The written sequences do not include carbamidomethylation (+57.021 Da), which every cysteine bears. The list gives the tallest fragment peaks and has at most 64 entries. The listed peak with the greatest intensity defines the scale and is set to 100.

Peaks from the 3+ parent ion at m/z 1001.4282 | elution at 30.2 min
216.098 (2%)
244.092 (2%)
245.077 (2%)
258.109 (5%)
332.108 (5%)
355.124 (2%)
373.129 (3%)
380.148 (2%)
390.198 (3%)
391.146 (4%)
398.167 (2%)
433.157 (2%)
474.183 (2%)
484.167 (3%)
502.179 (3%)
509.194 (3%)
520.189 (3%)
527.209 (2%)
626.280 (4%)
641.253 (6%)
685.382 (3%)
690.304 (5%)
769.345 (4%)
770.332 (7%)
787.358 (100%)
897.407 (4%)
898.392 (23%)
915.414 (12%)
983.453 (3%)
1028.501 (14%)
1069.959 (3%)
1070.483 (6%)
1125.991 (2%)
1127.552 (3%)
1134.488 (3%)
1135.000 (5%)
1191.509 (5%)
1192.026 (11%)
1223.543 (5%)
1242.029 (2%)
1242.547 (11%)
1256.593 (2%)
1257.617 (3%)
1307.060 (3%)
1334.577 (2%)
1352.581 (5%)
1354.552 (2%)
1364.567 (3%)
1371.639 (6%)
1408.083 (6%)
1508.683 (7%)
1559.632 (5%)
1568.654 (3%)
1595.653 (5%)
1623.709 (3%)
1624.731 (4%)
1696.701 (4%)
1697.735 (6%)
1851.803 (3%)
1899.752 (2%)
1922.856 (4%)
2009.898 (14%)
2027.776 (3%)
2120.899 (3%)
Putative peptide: STSDETNEESAEVDHDEVIQPGNEQDK
Probability: 99%
Chemical formula: C119H184N34O57
Error: +2.8 ppm
Bond coverage: 18 of 26
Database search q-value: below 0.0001
Observed mass: 3001.263 Da
Order not fixed by the main ion series: S1-D4, E12-V13, G22-E24, Q25-K27
Annotated peaks:
- 390.198: y3
- 690.304: y6
- 787.358: y7
- 915.414: y8
- 1028.501: y9
- 1127.552: y10
- 1256.593: y11
- 1371.639: y12
- 1508.683: y13
- 1623.709: y14
- 1851.803: y16
- 1922.856: y17
- 2009.898: y18
- 1069.959: y19 2+
- 1134.488: y20 2+
- 1191.509: y21 2+
- 1242.029: y22 2+
- 391.146: b4
- 520.189: b5
- 1307.060: b24 2+
- 769.345: y7-H2O
- 770.332: y7-NH3
- 897.407: y8-H2O
- 898.392: y8-NH3
- 2120.899: y19-H2O
- 1125.991: y20-NH3 2+
- 258.109: b3-H2O
- 373.129: b4-H2O
- 502.179: b5-H2O
- 216.098: int TN
- 244.092: int NE
- 245.077: int DE
- 332.108: int SDE
- 398.167: int PGNE
- 433.157: int TSDE
- 474.183: int ETNE
- 641.253: int PGNEQD

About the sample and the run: Sample: Sordaria macrospora. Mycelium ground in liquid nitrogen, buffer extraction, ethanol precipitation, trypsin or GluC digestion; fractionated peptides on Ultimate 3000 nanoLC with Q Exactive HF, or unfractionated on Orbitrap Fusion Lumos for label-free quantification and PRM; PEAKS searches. Sample details: strain: R19027 (wild type); genotype: wild type; genome: PRJNA391581; material: mycelium; time: 7 days; medium: BMM liquid medium; method: trypsin digestion, pH 8. For digestion, trypsin was used.